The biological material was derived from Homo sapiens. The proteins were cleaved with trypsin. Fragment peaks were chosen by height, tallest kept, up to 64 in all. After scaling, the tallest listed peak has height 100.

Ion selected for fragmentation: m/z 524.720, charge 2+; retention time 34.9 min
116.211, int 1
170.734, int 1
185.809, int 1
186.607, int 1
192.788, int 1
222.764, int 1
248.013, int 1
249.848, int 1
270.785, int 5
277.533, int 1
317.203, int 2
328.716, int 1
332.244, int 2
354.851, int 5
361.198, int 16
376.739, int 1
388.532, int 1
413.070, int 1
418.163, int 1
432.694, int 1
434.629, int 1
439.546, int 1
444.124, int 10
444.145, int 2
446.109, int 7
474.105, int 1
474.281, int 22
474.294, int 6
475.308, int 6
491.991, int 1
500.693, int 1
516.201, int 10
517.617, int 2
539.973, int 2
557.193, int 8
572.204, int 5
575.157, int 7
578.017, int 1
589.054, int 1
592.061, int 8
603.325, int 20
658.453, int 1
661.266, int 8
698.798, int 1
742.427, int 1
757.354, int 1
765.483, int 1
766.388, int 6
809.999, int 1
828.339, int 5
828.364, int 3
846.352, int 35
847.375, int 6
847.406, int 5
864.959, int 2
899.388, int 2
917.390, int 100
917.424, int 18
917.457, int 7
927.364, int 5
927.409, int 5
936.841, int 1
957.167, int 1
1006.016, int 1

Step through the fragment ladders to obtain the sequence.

Precursor neutral mass is 1047.425 Da (m/z 524.720, charge state 2+).

y ladder, starting at 19.018 for water plus a proton, read from the C-terminus:
y2 361.198: +342.180 = tentatively R + W, order unknown
y3 474.281: +113.083 = L/I
y4 603.325: +129.044 = E
y5 846.352: +243.027 = Y(+79.97)
y6 917.390: +71.038 = A
What is left from the last y ion to MH+: 131.04 = M

b-ion ladder, read starting at the N-terminus, from a single proton (1.007):
b? 446.109: +445.102 = a gap, not read here
b? 575.157: +129.048 = E
From the final b ion to the whole peptide (MH+ minus water): 455.27 = a gap, not read here

So far the sequence reads MAY(ph)EL<gap 342.180>, with masses in place of the unread parts. L is written for L/I.

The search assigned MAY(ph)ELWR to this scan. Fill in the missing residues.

WR weighs 342.180, for the gap of 342.180.
Calculated mass 1047.425 Da; observed 1047.425 Da.

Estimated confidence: firm, 99%
Peak labels: y2 at 361.198, b3 at 446.109, y3 at 474.281, p-17^2 at 516.201, b4 at 575.157, y4 at 603.325, y5-18 at 828.339, y5 at 846.352, y6-18 at 899.388, y6 at 917.390